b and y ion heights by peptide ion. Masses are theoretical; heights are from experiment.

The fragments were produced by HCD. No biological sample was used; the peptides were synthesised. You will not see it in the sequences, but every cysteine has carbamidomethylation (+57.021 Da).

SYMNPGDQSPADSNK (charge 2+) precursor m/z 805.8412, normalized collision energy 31
147.113,4 "y(1)"
251.103,64 "b(2)"
261.156,5 "y(2)"
348.188,14 "y(3)"
382.143,14 "b(3)"
463.215,8 "y(4)"
496.186,7 "b(4)"
534.252,3 "y(5)"
558.252,68 "y(11)(2+)"
615.273,6 "y(12)(2+)"
631.305,54 "y(6)"
718.337,25 "y(7)"
846.395,11 "y(8)"
893.346,1 "b(8)"
961.422,11 "y(9)"
980.378,2 "b(9)"
1018.444,20 "y(10)"
1115.496,100 "y(11)"
1229.539,13 "y(12)"
1360.580,4 "y(13)"

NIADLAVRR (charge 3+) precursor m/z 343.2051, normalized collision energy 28
175.119,9 "y(1)"
215.648,3 "y(3)(2+)"
228.134,3 "b(2)"
251.166,9 "y(4)(2+)"
307.708,46 "y(5)(2+)"
365.222,23 "y(6)(2+)"
400.741,100 "y(7)(2+)"
457.283,10 "y(8)(2+)"
501.326,2 "y(4)"

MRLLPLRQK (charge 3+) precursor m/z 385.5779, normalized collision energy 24
147.113,8 "y(1)"
201.120,3 "b(3)(2+)"
257.662,7 "b(4)(2+)"
288.149,10 "b(2)"
306.189,8 "b(5)(2+)"
321.208,46 "y(5)(2+)"
377.750,2 "y(6)(2+)"
401.233,54 "b(3)"
431.272,17 "y(3)"
434.292,2 "y(7)(2+)"
440.781,14 "b(7)(2+)"
504.810,24 "b(8)(2+)"
512.343,2 "y(8)(2+)"
514.317,100 "b(4)"
544.357,24 "y(4)"
641.409,64 "y(5)"

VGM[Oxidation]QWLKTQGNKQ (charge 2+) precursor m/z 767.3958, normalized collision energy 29
147.076,41 "y(1)"
157.097,17 "b(2)"
275.171,69 "y(2)"
304.133,40 "b(3)"
389.214,15 "y(3)"
432.191,39 "b(4)"
446.236,49 "y(4)"
551.804,6 "y(9)(2+)"
574.294,19 "y(5)"
615.833,14 "y(10)(2+)"
618.270,48 "b(5)"
630.314,6 "b(11)(2+)"
675.342,80 "y(6)"
689.351,34 "y(11)(2+)"
694.361,34 "b(12)(2+)"
717.862,69 "y(12)(2+)"
731.354,47 "b(6)"
803.437,100 "y(7)"
859.449,13 "b(7)"
916.521,90 "y(8)"
960.497,18 "b(8)"
1088.556,21 "b(9)"
1102.600,63 "y(9)"
1145.577,12 "b(10)"
1230.659,22 "y(10)"
1259.620,31 "b(11)"
1387.715,7 "b(12)"

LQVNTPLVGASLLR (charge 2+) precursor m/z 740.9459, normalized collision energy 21
175.119,6 "y(1)"
242.150,100 "b(2)"
341.218,36 "b(3)"
455.261,15 "b(4)"
488.319,9 "y(4)"
556.309,45 "b(5)"
559.356,3 "y(5)"
616.378,39 "y(6)"
620.375,15 "y(12)(2+)"
684.404,9 "y(13)(2+)"
715.446,9 "y(7)"
766.446,3 "b(7)"
865.514,12 "b(8)"
925.583,88 "y(9)"
1026.631,15 "y(10)"
1140.674,33 "y(11)"
1239.742,42 "y(12)"

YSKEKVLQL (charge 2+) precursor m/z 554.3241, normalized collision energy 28
132.102,19 "y(1)"
251.103,40 "b(2)"
260.160,60 "y(2)"
368.205,3 "b(6)(2+)"
373.245,19 "y(3)"
379.198,11 "b(3)"
424.747,18 "b(7)(2+)"
429.276,94 "y(7)(2+)"
472.313,5 "y(4)"
472.792,92 "y(8)(2+)"
488.777,100 "b(8)(2+)"
508.240,26 "b(4)"
600.408,26 "y(5)"
636.335,17 "b(5)"
729.451,65 "y(6)"
735.404,47 "b(6)"
848.488,82 "b(7)"
857.545,65 "y(7)"
944.578,50 "y(8)"
976.546,19 "b(8)"

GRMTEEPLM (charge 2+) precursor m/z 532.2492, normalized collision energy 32
150.058,28 "y(1)"
214.130,2 "b(2)"
263.142,6 "y(2)"
345.170,2 "b(3)"
352.655,3 "b(6)(2+)"
360.195,13 "y(3)"
401.182,21 "b(7)(2+)"
446.218,4 "b(4)"
457.724,3 "b(8)(2+)"
575.261,18 "b(5)"
704.303,100 "b(6)"
801.356,4 "b(7)"
914.440,25 "b(8)"

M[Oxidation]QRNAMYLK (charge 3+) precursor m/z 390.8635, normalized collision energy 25
147.113,100 "y(1)"
212.134,7 "y(3)(2+)"
216.605,5 "b(3)(2+)"
260.197,39 "y(2)"
273.626,9 "b(4)(2+)"
277.654,4 "y(4)(2+)"
309.145,20 "b(5)(2+)"
370.194,32 "y(6)(2+)"
423.260,90 "y(3)"
448.245,29 "y(7)(2+)"
512.274,22 "y(8)(2+)"
546.245,16 "b(4)"
554.301,42 "y(4)"
617.282,20 "b(5)"
625.338,6 "y(5)"
748.323,13 "b(6)"
911.386,8 "b(7)"